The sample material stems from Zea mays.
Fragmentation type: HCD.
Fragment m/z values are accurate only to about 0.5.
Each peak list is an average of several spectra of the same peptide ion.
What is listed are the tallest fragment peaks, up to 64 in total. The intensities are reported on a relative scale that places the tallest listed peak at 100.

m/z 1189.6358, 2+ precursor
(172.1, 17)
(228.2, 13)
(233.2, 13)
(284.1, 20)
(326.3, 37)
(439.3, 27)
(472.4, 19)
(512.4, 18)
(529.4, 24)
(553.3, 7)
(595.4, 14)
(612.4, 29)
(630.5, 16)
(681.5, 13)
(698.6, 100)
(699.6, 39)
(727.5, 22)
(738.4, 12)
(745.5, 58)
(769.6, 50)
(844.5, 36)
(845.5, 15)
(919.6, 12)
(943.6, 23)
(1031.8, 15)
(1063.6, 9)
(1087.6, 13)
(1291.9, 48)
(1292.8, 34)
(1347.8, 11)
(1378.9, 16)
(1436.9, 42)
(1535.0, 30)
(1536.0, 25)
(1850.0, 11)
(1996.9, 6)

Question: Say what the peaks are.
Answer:
* 472.4 = y4
* 512.4 = b5-NH3
* 529.4 = b5
* 612.4 = b6-H2O
* 630.5 = b6
* 698.6 = y6
* 699.6 = y6 isotope
* 727.5 = b7-H2O
* 745.5 = b7
* 769.6 = y7
* 844.5 = b8
* 845.5 = b8 isotope
* 943.6 = b9
* 1031.8 = y9
* 1087.6 = b11
* 1291.9 = y11
* 1292.8 = y11 isotope
* 1347.8 = b13
* 1378.9 = y12
* 1535.0 = y14
* 1536.0 = y14 isotope
* 1850.0 = y17

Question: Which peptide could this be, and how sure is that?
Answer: PGQVFTDVVGSPYYVAPEVLLK
Probability correct: 0.99

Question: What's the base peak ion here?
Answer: Ion y6 is the peak at m/z 698.6: the last 6 residues (PEVLLK), charge 1+.

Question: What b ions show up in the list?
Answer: b5, b6, b7, b8, b9, b11 and b13.

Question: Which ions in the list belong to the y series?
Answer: y4, y6, y7, y9, y11, y12, y14 and y17.